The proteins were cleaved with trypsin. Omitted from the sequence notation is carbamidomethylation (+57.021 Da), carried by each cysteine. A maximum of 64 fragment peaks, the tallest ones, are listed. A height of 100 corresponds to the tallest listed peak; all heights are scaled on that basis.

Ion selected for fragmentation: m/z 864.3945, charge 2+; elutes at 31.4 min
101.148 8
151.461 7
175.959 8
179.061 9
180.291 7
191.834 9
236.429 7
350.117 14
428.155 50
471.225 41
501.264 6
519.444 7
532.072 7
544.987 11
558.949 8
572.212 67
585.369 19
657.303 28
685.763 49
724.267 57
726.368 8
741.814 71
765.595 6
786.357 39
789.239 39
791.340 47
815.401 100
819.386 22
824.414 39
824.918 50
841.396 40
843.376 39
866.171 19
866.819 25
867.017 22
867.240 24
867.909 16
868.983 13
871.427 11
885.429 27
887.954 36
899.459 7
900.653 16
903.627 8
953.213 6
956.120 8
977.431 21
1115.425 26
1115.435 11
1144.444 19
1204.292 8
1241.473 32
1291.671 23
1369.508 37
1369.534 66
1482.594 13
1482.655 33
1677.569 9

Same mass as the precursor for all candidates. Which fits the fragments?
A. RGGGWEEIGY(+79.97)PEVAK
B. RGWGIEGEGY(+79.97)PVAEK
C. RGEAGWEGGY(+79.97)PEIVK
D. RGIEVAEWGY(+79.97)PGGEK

Best fit: C
Matching b and y ions: 4 for A, 4 for B, 11 for C and 2 for D.

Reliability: 99%
Ion assignments: 585.369 (y5), 885.429 (y7 +GY(+79.97)), 471.225 (b5), 657.303 (b6 +W), 786.357 (b7 +E), 843.376 (b8 +G), 572.212 (b10++ +GY(+79.97)), 1369.508 (b12 +PE), 1482.594 (b13 +I), 741.814 (b13++), 791.340 (b14++ +V), 815.401 (parent-H3PO4++)